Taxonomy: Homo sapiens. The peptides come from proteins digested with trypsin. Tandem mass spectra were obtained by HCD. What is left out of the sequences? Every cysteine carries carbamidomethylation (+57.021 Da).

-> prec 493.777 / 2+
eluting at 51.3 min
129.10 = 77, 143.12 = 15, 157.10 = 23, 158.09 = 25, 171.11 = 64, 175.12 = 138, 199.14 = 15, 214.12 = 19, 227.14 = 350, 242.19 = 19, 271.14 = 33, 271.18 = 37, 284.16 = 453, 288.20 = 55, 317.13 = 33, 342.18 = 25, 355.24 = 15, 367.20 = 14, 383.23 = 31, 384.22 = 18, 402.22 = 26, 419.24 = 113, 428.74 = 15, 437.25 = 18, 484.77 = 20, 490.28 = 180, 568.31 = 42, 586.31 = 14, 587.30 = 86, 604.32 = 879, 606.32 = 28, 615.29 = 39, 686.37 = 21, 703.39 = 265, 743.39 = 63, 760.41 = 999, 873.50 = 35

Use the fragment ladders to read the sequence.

The precursor at m/z 493.777 with charge 2+ has a neutral mass of 985.539 Da.

The y-ion series, read from the C-terminus, with a start of 19.018 (water plus a proton):
y1 175.12: +156.10 = R
y2 288.20: +113.08 = L/I
y3 419.24: +131.04 = M
y4 490.28: +71.04 = A
y5 604.32: +114.04 = N
y6 703.39: +99.07 = V
y7 760.41: +57.02 = G
y8 873.50: +113.09 = L/I
Difference between MH+ and the last y ion: 113.05 = A with the terminal +42.01

b ladder, read from the N-terminal end, beginning with a proton (1.007):
b(n) 227.14: +226.13 = an unread stretch
b(n) 284.16: +57.02 = G
b(n) 383.23: +99.07 = V
b(n) 568.31: +185.08 = possibly A + N, or G + Q
From the last b ion to the whole peptide (MH+, less water): 400.23 = an unread stretch

The matched sequence, (+42.01)-ALGVNAMLR, has a theoretical mass of 985.538 Da. Telling L from I takes more than these masses.

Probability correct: 0.99
Explained peaks:
129.10: GV-CO internal
143.12: LG-CO internal
157.10: GV internal
158.09: y1-NH3
171.11: LG internal
175.12: y1
199.14: a2
214.12: VN internal
227.14: b2
271.18: y2-NH3
284.16: b3
288.20: y2
317.13: NAM internal
342.18: GVNA internal
355.24: a4
383.23: b4
384.22: LGVN internal
402.22: y3-NH3
419.24: y3
428.74: y8-NH3²⁺
437.25: y8²⁺
484.77: precursor-H2O²⁺
490.28: y4
568.31: b6
587.30: y5-NH3
604.32: y5
686.37: y6-NH3
703.39: y6
743.39: y7-NH3
760.41: y7
873.50: y8